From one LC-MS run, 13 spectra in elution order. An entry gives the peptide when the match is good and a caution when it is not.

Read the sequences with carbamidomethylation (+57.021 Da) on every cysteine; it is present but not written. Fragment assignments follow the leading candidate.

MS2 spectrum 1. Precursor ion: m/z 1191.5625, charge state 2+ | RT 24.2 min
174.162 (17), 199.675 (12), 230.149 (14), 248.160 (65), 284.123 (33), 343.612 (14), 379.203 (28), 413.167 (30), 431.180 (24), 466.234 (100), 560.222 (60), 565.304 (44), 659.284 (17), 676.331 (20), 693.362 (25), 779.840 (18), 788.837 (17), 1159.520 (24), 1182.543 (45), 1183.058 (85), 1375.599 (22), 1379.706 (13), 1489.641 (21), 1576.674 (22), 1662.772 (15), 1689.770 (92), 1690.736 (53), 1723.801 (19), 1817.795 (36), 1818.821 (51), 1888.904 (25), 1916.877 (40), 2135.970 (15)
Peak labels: y2-H2O at 230.149 | y2 at 248.160 | b3-H2O at 284.123 | y3 at 379.203 | b4-H2O at 413.167 | b4 at 431.180 | y4 at 466.234 | b5 at 560.222 | y5 at 565.304 | b6 at 659.284 | y6-NH3 at 676.331 | y6 at 693.362 | b14-H2O(2+) at 779.840 | b14(2+) at 788.837 | b10 at 1159.520 | prec-H2O(2+) at 1182.543 | prec-NH3(2+) at 1183.058 | b12 at 1375.599 | y12 at 1379.706 | b13 at 1489.641 | b14 at 1576.674 | b15 at 1689.770 | y15 at 1723.801 | b16 at 1817.795 | b17 at 1916.877
Candidate peptides:
1. (+42.01)-ASTEEVSQERSENSIQVSMTK	firm, 99%
Chemical formula: C95H160N28O41S
Order not fixed by the main ion series: A1-E4, S7-E9, S11-E12, T20-K21

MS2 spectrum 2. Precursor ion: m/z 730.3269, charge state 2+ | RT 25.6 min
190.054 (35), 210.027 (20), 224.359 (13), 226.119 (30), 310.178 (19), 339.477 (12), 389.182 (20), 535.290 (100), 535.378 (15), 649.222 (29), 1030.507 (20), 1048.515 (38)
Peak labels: b1 at 190.054 | internal-PQ at 226.119 | y2 at 310.178 | internal-PQY at 389.182 | y4 at 535.290 | b5 at 649.222
Candidate peptides:
1. (+42.01)-M(+15.99)DSQEYIPQYK	good, 90%
Chemical formula: C64H94N14O23S
Order not fixed by the main ion series: D2-E5, Y6-I7, P8-Q9, Y10-K11

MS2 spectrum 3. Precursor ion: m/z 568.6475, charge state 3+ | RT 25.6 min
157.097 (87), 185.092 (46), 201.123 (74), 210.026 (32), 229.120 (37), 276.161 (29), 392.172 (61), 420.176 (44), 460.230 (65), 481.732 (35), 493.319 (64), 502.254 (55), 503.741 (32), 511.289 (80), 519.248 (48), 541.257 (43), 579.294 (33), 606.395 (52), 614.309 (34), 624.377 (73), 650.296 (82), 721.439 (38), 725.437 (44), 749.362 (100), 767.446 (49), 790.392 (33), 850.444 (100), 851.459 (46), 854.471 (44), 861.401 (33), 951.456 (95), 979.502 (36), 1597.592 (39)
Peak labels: y4 at 493.319 | b5 at 511.289 | b10-NH3(2+) at 541.257 | y5 at 606.395 | b6 at 624.377 | y6 at 721.439 | b7 at 725.437 | b8 at 854.471 | y8 at 979.502
Candidate peptides:
1. KGPVELTEEDIAFKK	good, 90%
Chemical formula: C77H126N18O25
Order not fixed by the main ion series: K1-E5, A12-K15

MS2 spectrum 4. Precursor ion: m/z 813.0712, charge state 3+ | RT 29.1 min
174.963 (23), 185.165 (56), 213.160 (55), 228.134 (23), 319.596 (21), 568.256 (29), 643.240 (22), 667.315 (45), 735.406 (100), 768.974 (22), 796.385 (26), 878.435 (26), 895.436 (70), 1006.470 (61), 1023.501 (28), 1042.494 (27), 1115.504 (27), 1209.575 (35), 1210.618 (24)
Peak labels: a2 at 185.165 | b2 at 213.160 | internal-VQ at 228.134 | y6 at 735.406 | y7 at 895.436 | y8-NH3 at 1006.470 | y8 at 1023.501 | b10 at 1115.504 | y10 at 1209.575 | b11-H2O at 1210.618
Candidate peptides:
1. VIIENESTNDISVQCPTYNIK	good, 90%
Chemical formula: C104H169N27O38S
Order not fixed by the main ion series: V1-I2, I3-D10, S12-V13, P16-K21

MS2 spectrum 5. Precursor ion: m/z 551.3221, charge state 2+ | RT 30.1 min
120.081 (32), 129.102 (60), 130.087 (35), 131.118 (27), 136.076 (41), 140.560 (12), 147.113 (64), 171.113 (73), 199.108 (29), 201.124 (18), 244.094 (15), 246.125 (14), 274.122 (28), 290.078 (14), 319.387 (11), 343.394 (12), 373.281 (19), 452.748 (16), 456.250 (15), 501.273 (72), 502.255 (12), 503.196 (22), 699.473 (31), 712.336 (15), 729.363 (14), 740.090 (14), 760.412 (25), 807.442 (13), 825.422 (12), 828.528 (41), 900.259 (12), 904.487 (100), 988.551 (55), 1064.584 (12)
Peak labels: y1-H2O at 129.102 | y1-NH3 at 130.087 | y1 at 147.113 | a2 at 246.125 | b2 at 274.122 | y3 at 373.281 | internal-CENV at 503.196 | y6 at 699.473 | b6-NH3 at 712.336 | b6 at 729.363 | b7-NH3 at 825.422 | y7 at 828.528 | y8 at 988.551
Candidate peptides:
1. ICENVILLK	firm, 99%
Chemical formula: C49H88N12O14S
Order not fixed by the main ion series: N4-I6

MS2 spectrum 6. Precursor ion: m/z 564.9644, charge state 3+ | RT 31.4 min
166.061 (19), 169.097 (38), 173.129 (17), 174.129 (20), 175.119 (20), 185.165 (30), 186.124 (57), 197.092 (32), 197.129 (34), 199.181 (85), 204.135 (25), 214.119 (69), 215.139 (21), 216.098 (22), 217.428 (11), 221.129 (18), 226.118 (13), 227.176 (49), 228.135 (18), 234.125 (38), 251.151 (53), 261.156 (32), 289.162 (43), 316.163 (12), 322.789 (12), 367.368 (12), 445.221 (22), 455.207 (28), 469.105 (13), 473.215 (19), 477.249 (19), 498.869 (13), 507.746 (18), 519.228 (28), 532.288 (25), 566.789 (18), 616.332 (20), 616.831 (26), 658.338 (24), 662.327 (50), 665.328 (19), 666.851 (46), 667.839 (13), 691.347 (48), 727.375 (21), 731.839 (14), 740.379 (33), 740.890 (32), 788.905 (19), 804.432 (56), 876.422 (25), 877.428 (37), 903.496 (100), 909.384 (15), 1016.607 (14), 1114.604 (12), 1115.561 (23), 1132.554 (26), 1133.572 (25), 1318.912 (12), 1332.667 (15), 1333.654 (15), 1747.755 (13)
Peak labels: a2 at 186.124 | b2-NH3 at 197.092 | b2 at 214.119 | y2 at 261.156 | y9(2+) at 566.789 | y10(2+) at 616.332 | y10(2+) isotope at 616.831 | y11-NH3(2+) at 658.338 | y11(2+) at 666.851 | y12(2+) at 740.379 | y13-NH3(2+) at 788.905 | y9-NH3 at 1115.561 | y11 at 1332.667
Candidate peptides:
1. VNFTVDQVREIMNK	good, 90%
Chemical formula: C73H121N21O23S
Order not fixed by the main ion series: V1-N2, D6-M12, N13-K14
Probable second peptide in the scan: IIVIVDCGIK [z=2] - b2 at 227.176 | y4 at 477.249 | y6 at 691.347 | y7 at 804.432 | y8 at 903.496

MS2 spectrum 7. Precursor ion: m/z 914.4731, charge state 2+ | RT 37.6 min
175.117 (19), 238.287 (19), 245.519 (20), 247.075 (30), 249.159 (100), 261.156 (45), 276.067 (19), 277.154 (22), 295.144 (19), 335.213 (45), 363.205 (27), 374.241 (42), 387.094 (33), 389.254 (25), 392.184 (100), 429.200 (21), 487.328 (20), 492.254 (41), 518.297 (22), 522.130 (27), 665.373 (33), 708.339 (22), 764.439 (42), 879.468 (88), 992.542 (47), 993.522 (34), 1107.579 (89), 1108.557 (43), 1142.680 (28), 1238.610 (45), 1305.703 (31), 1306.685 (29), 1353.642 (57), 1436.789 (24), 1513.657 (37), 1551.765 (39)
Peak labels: a2 at 249.159 | y2 at 261.156 | b2 at 277.154 | y3 at 374.241 | b3 at 392.184 | y4 at 487.328 | y11 at 1305.703 | y13 at 1551.765
Candidate peptides:
1. YIDMYNLSNINIINK	good, 90%
Chemical formula: C82H130N20O25S
Order not fixed by the main ion series: Y1-I2, Y5-N11, N14-K15
Probable second peptide in the scan: VSECDMDIDVFELTR [z=2] - y3 at 389.254 | y4 at 518.297 | y8 at 992.542 | y10 at 1238.610 | y11 at 1353.642

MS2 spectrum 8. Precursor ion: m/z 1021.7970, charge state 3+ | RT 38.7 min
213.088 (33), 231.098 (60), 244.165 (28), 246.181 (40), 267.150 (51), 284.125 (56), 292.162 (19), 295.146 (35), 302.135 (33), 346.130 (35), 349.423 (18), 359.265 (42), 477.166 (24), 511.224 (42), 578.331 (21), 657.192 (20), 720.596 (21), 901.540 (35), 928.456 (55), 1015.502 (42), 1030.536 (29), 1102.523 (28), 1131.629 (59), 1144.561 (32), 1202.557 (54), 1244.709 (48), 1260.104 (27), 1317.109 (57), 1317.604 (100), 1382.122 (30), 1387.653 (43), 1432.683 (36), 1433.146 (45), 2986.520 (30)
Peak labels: y2 at 246.181 | b3-H2O at 284.125 | b3 at 302.135 | y3 at 359.265 | y8 at 901.540 | y10 at 1131.629 | y19(2+) at 1144.561 | y11 at 1244.709 | y22(2+) at 1317.109 | y22(2+) isotope at 1317.604
Candidate peptides:
1. AETEDDDEDDYTEYKLTESIDNILVK	good, 90%
Chemical formula: C130H199N29O56
Order not fixed by the main ion series: A1-T3, E8-K15, T17-E18, S19-I23, V25-K26

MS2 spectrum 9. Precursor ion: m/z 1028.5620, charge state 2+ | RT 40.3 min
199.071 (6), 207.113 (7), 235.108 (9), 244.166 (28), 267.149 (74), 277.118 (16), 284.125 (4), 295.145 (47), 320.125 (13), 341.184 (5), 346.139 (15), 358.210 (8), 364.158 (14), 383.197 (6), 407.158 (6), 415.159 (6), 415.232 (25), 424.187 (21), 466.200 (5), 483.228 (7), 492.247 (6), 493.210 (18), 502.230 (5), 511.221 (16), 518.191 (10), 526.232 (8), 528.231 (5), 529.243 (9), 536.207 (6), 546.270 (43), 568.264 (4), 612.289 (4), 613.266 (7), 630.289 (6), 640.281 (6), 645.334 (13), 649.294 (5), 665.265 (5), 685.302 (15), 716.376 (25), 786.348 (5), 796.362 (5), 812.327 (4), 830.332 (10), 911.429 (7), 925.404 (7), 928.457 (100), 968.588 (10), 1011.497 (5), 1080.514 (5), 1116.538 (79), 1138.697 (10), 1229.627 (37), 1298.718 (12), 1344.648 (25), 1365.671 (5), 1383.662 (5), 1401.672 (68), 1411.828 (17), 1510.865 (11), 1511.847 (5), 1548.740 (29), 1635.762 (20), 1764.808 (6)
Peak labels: b2-H2O at 199.071 | b5-H2O at 528.231 | y9 at 968.588 | y11 at 1138.697 | y12 at 1298.718 | y13 at 1411.828 | y14 at 1510.865
Candidate peptides:
1. ESDTIVLCGINGPIVTVIR	good, 90%
Chemical formula: C89H154N24O29S
Order not fixed by the main ion series: E1-I5, G9-I10, N11-R19

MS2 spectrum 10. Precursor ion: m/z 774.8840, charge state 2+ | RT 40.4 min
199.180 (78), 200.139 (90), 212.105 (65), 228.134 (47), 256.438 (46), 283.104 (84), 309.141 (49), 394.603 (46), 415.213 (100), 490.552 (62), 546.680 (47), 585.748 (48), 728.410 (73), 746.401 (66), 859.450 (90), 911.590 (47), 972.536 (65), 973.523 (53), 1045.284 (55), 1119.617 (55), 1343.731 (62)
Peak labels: b3-H2O at 283.104 | y3 at 415.213 | y6 at 728.410 | y7 at 859.450 | y8 at 972.536 | y9 at 1119.617
Candidate peptides:
1. EGNEFLMSILHMK	good, 90%
Chemical formula: C68H109N17O20S2
Order not fixed by the main ion series: E1-E4, S8-L10, H11-K13

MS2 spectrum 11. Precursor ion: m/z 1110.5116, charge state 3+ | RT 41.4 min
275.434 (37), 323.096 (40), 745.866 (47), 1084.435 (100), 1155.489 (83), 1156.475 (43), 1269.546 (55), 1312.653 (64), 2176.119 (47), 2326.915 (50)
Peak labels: y9 at 1084.435 | y10 at 1155.489 | b12 at 1312.653
Candidate peptides:
1. SHTSPILDLSFNPCYSEILASCSEDMSIR	tentative, 60%

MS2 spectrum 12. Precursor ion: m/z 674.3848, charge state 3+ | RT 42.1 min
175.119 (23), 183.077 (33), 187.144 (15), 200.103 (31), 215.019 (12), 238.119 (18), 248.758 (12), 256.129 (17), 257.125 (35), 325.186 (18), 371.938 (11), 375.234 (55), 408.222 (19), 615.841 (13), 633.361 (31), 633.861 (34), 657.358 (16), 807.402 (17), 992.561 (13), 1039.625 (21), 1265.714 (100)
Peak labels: b2-NH3 at 183.077 | b2 at 200.103 | b3 at 257.125 | y10(2+) at 633.361 | y10(2+) isotope at 633.861 | y8 at 1039.625 | y10 at 1265.714
Candidate peptides:
1. AQGIATTIPEDLYFLIKK	tentative, 60%

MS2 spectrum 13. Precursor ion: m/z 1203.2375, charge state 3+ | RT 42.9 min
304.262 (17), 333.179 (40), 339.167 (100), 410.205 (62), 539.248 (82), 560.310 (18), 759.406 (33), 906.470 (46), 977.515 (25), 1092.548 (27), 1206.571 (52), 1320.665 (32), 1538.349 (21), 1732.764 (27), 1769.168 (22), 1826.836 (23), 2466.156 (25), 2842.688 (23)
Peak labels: y3 at 333.179 | b3 at 339.167 | b4 at 410.205 | b5 at 539.248 | y5 at 560.310 | y7 at 759.406 | y8 at 906.470 | y9 at 977.515 | y10 at 1092.548 | y11 at 1206.571 | b16 at 1732.764
Candidate peptides:
1. (-17.03)-QVQAEMGQIDSDKDGFISLNELNDAFAQNLDAK	good, 90%
Chemical formula: C154H239N41O57S
Order not fixed by the main ion series: Q1-Q3, M6-F16, I17-L22, A27-Q28, N29-L30, D31-K33

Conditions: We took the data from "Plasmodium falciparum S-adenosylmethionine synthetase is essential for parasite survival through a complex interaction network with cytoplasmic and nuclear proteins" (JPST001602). Biotin labelling (50 µM); streptavidin bead enrichment; SP3 tryptic digestion; nanoLC on HSS-T3 C18 with a 40-min gradient; Orbitrap Exploris 480 positive-mode DDA Top10; label-free quantification in MaxQuant; three technical replicates. Experimental condition: organism: Plasmodium falciparum; strain: NF54; extract: streptavidin pull-down of biotinylated proteins; method: nanoLC-MS/MS Orbitrap Exploris 480 DDA positive mode. Digestion: trypsin. Fragmentation type: HCD.